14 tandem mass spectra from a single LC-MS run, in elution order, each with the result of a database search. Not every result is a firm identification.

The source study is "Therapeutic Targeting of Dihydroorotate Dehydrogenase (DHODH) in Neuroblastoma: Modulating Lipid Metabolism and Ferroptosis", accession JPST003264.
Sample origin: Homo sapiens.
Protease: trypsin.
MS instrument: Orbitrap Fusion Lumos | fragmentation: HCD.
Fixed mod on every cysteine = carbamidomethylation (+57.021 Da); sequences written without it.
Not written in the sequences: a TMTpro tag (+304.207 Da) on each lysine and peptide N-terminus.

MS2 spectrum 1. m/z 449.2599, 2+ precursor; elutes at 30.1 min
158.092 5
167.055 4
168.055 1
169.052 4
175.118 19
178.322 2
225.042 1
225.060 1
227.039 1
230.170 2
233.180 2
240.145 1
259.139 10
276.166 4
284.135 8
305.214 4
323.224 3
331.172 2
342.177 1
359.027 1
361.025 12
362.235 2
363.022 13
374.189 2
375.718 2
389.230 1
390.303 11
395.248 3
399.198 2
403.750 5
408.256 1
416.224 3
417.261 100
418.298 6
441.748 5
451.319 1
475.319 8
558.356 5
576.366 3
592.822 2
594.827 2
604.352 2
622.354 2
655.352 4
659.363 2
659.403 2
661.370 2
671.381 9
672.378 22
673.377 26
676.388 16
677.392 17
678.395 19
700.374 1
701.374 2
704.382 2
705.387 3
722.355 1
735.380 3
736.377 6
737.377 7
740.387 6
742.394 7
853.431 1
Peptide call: none found
Measured neutral mass: 896.505 Da

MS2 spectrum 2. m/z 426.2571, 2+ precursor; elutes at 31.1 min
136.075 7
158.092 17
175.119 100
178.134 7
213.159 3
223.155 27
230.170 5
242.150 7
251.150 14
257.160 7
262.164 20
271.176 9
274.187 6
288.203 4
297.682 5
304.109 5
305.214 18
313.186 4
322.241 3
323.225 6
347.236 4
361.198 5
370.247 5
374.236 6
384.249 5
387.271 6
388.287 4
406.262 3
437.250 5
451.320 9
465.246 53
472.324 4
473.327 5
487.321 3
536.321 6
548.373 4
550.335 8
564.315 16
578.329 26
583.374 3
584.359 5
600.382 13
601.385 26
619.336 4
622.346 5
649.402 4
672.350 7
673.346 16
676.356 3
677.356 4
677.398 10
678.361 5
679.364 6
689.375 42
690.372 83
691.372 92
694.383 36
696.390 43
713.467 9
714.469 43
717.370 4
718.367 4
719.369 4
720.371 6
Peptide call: unidentified
Measured neutral mass: 850.500 Da

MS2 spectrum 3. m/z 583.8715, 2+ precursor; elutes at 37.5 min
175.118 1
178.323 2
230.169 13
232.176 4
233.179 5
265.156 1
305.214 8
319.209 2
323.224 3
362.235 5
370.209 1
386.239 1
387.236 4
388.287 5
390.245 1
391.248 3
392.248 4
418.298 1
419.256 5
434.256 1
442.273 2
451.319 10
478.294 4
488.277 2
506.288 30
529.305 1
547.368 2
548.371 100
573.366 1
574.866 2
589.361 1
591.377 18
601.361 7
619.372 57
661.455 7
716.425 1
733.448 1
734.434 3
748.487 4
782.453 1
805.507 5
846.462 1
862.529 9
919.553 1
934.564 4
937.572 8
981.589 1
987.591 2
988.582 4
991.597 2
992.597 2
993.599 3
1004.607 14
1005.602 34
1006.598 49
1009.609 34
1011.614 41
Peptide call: no reliable match
Measured neutral mass: 1165.728 Da

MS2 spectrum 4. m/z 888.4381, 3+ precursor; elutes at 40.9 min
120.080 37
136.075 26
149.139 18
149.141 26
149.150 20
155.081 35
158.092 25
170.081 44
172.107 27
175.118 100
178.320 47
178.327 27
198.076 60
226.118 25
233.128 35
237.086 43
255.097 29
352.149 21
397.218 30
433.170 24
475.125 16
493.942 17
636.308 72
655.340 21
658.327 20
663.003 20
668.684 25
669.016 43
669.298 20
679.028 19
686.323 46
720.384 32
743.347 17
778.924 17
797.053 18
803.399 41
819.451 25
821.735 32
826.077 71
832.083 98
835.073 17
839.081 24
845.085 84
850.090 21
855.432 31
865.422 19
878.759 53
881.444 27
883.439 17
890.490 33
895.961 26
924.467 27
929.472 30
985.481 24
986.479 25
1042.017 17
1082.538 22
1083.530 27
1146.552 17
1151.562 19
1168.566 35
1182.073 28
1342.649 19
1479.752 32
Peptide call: none found
Measured neutral mass: 2662.292 Da

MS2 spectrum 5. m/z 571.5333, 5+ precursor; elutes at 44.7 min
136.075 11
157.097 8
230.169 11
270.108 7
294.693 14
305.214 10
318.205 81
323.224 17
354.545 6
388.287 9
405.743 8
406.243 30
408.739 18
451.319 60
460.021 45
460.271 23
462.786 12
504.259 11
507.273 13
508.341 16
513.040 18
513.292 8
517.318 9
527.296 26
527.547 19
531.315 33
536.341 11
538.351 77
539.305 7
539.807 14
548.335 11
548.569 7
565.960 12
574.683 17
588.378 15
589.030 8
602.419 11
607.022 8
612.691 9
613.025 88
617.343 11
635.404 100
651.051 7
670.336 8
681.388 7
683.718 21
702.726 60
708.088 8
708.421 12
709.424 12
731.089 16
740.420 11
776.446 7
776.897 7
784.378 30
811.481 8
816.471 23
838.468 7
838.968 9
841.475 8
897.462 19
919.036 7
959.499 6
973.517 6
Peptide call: none found
Measured neutral mass: 2852.630 Da

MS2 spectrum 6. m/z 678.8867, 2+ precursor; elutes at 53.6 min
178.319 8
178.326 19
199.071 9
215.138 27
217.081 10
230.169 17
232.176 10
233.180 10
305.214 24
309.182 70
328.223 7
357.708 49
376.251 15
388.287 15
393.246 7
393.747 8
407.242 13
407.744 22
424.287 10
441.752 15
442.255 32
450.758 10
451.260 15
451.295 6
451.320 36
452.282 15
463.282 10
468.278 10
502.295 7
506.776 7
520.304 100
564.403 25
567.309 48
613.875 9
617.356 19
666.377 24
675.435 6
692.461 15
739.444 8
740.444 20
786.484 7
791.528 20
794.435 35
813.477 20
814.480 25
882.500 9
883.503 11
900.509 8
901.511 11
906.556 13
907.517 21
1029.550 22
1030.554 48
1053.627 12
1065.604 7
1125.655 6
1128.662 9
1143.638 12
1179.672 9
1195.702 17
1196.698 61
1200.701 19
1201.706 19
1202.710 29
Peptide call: not identified
Measured neutral mass: 1355.759 Da

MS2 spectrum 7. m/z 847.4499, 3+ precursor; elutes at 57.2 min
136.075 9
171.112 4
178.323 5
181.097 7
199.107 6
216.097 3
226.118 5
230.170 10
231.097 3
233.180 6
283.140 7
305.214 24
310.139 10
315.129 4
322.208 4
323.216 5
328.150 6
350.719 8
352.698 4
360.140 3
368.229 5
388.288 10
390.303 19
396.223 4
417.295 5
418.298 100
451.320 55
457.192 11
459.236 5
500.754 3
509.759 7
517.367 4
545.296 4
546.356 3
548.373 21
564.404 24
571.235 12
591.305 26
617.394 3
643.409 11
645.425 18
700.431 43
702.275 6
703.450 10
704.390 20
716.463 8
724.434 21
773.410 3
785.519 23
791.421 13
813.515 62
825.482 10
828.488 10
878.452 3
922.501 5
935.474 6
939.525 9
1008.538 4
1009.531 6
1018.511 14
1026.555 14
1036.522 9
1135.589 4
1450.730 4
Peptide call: no confident match
Measured neutral mass: 2539.328 Da

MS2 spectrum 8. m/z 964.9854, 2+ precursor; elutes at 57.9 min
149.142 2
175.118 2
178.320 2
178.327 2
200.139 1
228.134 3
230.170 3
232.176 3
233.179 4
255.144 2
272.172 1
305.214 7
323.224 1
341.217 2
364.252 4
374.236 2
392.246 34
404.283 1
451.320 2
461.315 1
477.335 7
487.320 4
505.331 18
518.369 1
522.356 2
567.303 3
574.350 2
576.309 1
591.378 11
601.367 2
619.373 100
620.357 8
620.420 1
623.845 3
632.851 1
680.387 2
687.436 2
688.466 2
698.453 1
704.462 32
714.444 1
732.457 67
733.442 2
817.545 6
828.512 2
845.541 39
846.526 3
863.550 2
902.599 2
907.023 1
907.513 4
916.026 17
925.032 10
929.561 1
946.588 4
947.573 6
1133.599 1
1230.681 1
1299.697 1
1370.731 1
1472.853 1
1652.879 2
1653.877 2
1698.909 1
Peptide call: none found
Measured neutral mass: 1927.956 Da

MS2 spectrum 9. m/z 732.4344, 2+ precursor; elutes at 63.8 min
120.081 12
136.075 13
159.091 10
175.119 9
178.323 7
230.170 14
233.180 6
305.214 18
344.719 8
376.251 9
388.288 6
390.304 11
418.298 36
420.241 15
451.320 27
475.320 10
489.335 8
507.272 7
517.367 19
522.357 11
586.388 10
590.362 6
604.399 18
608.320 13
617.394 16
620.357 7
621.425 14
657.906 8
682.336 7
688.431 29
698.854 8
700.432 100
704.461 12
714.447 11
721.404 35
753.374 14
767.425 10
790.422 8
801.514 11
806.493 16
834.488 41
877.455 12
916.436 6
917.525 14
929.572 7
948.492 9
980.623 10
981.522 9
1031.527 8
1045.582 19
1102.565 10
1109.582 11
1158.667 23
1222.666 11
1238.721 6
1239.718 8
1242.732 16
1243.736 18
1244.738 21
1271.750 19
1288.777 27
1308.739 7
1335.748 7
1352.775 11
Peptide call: none found
Measured neutral mass: 1462.854 Da

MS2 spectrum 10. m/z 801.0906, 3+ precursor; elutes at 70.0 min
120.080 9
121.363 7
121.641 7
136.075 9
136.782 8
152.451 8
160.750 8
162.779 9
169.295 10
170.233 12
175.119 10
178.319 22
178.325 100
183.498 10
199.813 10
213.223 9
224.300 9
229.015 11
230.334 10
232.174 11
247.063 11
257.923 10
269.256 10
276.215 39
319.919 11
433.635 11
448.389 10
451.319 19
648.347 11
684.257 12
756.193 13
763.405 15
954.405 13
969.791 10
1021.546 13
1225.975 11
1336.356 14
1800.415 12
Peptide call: unassigned
Measured neutral mass: 2400.250 Da

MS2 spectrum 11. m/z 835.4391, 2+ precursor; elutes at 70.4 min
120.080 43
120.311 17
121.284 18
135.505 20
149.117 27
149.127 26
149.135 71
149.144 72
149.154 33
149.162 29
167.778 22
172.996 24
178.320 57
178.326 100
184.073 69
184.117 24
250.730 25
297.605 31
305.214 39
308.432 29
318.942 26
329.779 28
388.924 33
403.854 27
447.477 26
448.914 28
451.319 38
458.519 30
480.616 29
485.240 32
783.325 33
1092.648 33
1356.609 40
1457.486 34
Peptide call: unknown
Measured neutral mass: 1668.864 Da

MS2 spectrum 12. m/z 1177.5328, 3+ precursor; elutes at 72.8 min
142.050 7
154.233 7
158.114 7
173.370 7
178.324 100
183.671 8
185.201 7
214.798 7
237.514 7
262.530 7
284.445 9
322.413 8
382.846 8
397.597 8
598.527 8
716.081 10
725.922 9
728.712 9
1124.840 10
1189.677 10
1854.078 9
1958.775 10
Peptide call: no reliable match
Measured neutral mass: 3529.577 Da

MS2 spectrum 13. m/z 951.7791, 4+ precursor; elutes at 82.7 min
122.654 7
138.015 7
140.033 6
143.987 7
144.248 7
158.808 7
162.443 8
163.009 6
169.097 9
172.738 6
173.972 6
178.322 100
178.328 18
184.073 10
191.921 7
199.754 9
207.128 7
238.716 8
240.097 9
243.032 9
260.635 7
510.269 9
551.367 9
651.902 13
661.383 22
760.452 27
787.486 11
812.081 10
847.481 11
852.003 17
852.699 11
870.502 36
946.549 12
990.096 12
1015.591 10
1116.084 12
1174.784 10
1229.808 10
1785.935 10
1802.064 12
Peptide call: no confident match
Measured neutral mass: 3803.087 Da

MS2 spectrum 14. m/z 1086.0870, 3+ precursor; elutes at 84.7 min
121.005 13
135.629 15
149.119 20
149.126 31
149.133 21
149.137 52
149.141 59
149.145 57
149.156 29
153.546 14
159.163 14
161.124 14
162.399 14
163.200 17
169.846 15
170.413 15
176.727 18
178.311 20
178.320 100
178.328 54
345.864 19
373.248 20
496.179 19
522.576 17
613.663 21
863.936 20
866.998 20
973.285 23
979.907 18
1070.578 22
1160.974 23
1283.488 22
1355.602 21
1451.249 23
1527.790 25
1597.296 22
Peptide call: unassigned
Measured neutral mass: 3255.239 Da